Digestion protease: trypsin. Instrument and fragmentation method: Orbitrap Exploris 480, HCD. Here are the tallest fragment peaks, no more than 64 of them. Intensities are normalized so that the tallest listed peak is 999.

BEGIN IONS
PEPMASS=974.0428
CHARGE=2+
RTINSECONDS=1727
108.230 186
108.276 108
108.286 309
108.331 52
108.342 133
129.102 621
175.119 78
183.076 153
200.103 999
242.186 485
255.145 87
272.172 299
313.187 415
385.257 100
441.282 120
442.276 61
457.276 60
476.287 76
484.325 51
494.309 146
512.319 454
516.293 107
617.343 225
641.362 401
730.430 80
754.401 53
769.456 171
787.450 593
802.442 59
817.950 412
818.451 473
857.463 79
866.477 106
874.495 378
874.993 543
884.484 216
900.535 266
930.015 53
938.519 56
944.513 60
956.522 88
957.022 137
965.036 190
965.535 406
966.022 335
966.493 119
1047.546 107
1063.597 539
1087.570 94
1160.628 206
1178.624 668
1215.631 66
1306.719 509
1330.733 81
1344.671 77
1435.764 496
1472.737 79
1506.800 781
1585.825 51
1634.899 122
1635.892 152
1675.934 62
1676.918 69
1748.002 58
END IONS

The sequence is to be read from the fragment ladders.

The precursor ion at m/z 974.0428 carries charge 2+, so its neutral mass is 1946.071 Da.

y ladder from the C-terminus, baseline water + proton = 19.018:
y1 175.119: +156.101 = R
y2 272.172: +97.053 = P
y3 385.257: +113.085 = L/I
y4 516.293: +131.036 = M
y5 617.343: +101.050 = T
y6 730.430: +113.087 = L/I
y7 787.450: +57.020 = G
y8 900.535: +113.085 = L/I
y9 1063.597: +163.062 = Y
y10 1178.624: +115.027 = D
y11 1306.719: +128.095 = K
y12 1435.764: +129.045 = E
y13 1506.800: +71.036 = A
y14 1634.899: +128.099 = K
MH+ - last y ion: 312.18 = a stretch that the mass alone does not identify

For the b series, read from the N-terminus and start from a proton (1.007):
b2 200.103: +199.096 = a gap, perhaps A + Q
b3 313.187: +113.084 = L/I
b4 441.282: +128.095 = K
b5 512.319: +71.037 = A
b6 641.362: +129.043 = E
b7 769.456: +128.094 = K
b8 884.484: +115.028 = D
b9 1047.546: +163.062 = Y
b10 1160.628: +113.082 = L/I
b12 1330.733: +170.105 = a gap, perhaps A + V, or G + L/I

Sequence with mass gaps: (199.096 Da)LKAEKDYLGLTMLPR. Mass does not tell L from I, so L stands for either.

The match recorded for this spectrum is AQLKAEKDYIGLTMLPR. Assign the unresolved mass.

199.096 Da is AQ, whose residues add up to 199.096.
Calculated mass 1946.066 Da; observed 1946.071 Da.

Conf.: 99%
Annotated peaks: 175.119: y1; 272.172: y2; 385.257: y3; 516.293: y4; 617.343: y5; 730.430: y6; 787.450: y7; 900.535: y8; 1063.597: y9; 1178.624: y10; 1306.719: y11; 1435.764: y12; 1506.800: y13; 1634.899: y14; 817.950: y14++; 874.495: y15++; 938.519: y16++; 200.103: b2; 313.187: b3; 441.282: b4; 512.319: b5; 641.362: b6; 769.456: b7; 884.484: b8; 1047.546: b9; 1160.628: b10; 1330.733: b12; 255.145: y2-NH3; 930.015: y16-NH3++; 183.076: b2-NH3; 494.309: b5-H2O; 866.477: b8-H2O; 484.325: a5; 965.036: p-H2O++; 965.535: p-NH3++; 242.186: internal LK; 457.276: internal KAEK; 818.451: y14++ isotope; 874.993: y15++ isotope; 1635.892: y14 isotope